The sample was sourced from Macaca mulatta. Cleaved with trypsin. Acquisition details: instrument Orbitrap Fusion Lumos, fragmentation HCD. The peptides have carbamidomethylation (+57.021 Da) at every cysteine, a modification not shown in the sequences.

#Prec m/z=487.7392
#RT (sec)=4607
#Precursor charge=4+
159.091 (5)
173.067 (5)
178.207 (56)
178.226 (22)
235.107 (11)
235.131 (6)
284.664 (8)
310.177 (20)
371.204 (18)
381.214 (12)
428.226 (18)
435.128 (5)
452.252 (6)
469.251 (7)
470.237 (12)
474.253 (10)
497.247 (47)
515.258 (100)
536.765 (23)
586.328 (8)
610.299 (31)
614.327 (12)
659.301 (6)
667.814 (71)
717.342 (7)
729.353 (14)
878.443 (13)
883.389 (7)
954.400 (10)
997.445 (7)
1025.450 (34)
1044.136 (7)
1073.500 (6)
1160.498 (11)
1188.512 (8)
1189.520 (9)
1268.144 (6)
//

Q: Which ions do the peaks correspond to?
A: imm(W) (159.091) | internal-AY (235.107) | y2 (310.177) | b3 (371.204) | y3 (381.214) | b4 (428.226) | y4 (452.252) | b5-H2O (497.247) | b5 (515.258) | y8^2+ (536.765) | a6 (586.328) | y9^2+ (610.299) | b6 (614.327) | y10-NH3^2+ (659.301) | y10^2+ (667.814) | y11^2+ (717.342) | b7 (729.353)

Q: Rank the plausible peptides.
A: RVDGSVDFYRDWAAYK (99%)

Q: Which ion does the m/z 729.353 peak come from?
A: m/z 729.353 is b7: the first 7 residues (RVDGSVD), charge 1+.

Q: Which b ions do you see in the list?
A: b3, b4, b5, b6 and b7.

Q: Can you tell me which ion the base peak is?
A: The ion b5 accounts for m/z 515.258: the first 5 residues (RVDGS), charge 1+.

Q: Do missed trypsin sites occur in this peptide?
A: 2, located after R1 and R10.